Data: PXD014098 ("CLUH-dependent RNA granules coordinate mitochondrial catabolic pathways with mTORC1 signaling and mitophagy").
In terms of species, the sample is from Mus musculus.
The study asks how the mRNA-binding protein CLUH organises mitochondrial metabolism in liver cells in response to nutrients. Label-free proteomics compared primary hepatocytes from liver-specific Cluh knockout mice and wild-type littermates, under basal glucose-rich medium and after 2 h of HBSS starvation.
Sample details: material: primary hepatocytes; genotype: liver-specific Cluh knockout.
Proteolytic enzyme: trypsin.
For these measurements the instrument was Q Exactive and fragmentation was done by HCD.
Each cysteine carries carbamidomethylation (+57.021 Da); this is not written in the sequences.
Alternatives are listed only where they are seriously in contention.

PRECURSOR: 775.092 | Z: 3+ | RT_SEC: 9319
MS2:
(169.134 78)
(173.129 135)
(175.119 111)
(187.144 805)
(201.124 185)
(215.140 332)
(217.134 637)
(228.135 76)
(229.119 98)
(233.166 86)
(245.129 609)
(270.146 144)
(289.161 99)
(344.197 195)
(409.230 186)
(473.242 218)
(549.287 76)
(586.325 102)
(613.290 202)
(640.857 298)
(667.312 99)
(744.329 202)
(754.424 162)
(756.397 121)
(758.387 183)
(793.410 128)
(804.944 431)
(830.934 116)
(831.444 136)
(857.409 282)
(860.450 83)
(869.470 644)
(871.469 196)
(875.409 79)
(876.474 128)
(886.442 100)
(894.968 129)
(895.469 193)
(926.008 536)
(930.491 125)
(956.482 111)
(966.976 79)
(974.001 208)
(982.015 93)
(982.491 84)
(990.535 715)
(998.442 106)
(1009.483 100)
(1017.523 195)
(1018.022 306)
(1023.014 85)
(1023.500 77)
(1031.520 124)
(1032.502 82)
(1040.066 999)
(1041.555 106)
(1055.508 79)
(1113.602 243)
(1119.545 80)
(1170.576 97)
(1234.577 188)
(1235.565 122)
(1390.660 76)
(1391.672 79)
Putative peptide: PFVELETNLPASRIPAGLENR
Probability: 0.90
Theoretical neutral mass: 2322.2332 Da; Explained intensity: 45%; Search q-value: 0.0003; Source protein: D-dopachrome decarboxylase (Ddt, O35215); Organism: Mus musculus; Order not fixed by the main ion series: N8-L9, P10-I14, P15-E19
Identified fragments:
175.119: y1
201.124: int VE-CO
217.134: a2
228.135: int NL
229.119: int VE
245.129: b2
289.161: y2
344.197: b3
473.242: b4
586.325: b5
640.857: y12 2+
754.424: y14 2+
756.397: y7
804.944: y15 2+
926.008: y17 2+
982.015: y18-NH3 2+
990.535: y18 2+
1040.066: y19 2+
1113.602: y20 2+